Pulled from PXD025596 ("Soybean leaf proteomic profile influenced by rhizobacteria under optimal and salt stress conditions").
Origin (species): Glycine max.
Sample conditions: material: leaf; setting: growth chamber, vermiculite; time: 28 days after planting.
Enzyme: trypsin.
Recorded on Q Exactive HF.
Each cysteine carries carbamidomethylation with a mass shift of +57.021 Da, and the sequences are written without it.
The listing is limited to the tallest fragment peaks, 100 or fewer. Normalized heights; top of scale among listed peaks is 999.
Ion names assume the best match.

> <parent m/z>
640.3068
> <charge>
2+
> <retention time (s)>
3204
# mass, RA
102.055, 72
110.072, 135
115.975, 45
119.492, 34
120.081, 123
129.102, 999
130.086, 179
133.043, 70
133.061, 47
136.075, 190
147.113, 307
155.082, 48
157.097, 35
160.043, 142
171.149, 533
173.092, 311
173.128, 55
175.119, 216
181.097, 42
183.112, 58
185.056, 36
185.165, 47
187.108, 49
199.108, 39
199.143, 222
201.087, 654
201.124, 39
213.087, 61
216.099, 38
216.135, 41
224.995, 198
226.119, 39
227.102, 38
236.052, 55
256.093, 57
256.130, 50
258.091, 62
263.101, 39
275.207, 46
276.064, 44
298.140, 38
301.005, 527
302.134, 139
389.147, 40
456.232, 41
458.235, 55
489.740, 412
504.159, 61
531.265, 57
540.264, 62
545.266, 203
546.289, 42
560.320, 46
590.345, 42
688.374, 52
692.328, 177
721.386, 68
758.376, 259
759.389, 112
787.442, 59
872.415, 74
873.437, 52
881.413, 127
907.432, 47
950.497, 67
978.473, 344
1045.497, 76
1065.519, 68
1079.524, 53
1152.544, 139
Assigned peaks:
147.113	y1
275.207	y2
590.345	y5
721.386	y6
881.413	y7
978.473	y8
489.740	y8(2+)
1079.524	y9
540.264	y9(2+)
201.087	b2
302.134	b3
129.102	y1-H2O
130.086	y1-NH3
173.092	a2
504.159	int. PCMD
102.055	Imm-E
133.043	Imm-C(cam)
Peptide call: AETPCMDSLKK, 99%
Modifications: only the fixed ones; Elemental formula: C52H90N14O19S2; Calculated monoisotopic mass: 1278.5948 Da; Mass error: +3.3 ppm; Matched intensity: 44%; Backbone bonds with an ion: 7 of 10; Order not shown by the fragments: A1-E2, D7-L9